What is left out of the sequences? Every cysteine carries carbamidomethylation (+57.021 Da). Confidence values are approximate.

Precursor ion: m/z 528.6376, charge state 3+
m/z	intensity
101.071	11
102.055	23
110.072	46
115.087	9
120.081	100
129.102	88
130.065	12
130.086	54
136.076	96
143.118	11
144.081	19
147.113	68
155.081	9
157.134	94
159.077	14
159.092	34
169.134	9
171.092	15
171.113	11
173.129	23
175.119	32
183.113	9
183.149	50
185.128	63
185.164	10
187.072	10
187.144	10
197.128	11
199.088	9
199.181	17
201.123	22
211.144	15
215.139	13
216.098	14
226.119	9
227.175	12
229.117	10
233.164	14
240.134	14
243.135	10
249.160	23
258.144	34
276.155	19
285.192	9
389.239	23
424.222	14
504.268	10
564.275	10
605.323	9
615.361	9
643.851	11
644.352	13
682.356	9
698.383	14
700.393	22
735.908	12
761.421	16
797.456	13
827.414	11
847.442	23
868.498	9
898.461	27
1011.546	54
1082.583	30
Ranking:
- LALALRDEVVDLEK, probability 99%
Precursor mass error: -1.3 ppm; Share of listed intensity explained: 35%; Backbone bonds with an ion: 7 of 13; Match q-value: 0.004; Protein: 5-methyltetrahydropteroyltriglutamate--homocysteine S-methyltransferase (met-8, Q1K5P6); Taxon: Neurospora crassa; Specificity: one end was not made by the enzyme; Residues the ladder does not order: A4-V10
Matched peaks: 102.055 (immonium E), 129.102 (y1-H2O), 130.086 (y1-NH3), 147.113 (y1), 157.134 (a2), 185.128 (b2), 258.144 (y2-H2O), 276.155 (y2), 389.239 (y3), 504.268 (y4), 643.851 (y11++), 644.352 (y11++ isotope), 700.393 (y12++), 735.908 (y13++)

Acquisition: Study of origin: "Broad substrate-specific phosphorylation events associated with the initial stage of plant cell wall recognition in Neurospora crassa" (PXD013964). Source species: Neurospora crassa. Conditions of this sample: strain: FGSC 2489; genotype: wild type; medium: Vogel's salts, pre-grown on 2% sucrose; treatment: glucomannodextrins; dose: 2 mM; time: 2 minute. The peptides result from digestion with trypsin. Instrument: Q Exactive.